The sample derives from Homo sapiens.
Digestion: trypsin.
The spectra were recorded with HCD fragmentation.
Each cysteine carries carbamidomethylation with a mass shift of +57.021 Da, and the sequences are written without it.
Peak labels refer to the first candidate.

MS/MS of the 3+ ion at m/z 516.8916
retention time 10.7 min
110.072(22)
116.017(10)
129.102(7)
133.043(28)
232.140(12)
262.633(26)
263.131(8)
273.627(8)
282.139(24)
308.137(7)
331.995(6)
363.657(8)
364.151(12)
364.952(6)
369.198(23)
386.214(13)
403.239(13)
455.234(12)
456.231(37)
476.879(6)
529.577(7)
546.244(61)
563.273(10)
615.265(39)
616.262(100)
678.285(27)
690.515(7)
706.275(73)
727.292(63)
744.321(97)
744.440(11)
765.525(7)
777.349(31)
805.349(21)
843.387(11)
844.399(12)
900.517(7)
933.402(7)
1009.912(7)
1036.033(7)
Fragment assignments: 232.140 (y2), 369.198 (y3), 456.231 (y4), 616.262 (y5), 744.321 (y6), 843.387 (y7), 386.214 (b4), 546.244 (b5), 273.627 (b5^2+), 706.275 (b6), 805.349 (b7), 933.402 (b8), 727.292 (y6-17), 363.657 (y6-18^2+), 364.151 (y6-17^2+), 678.285 (a6), 777.349 (a7), 110.072 (H immonium), 133.043 (C(cam) immonium)
Call: RTAGCCVQCSHGR
Confidence: very high
Alternative assignments: nothing close
Mass error: +1.7 ppm
Bond coverage: 8 of 12
Protein match: Lysine-specific demethylase 4A (KDM4A, O75164)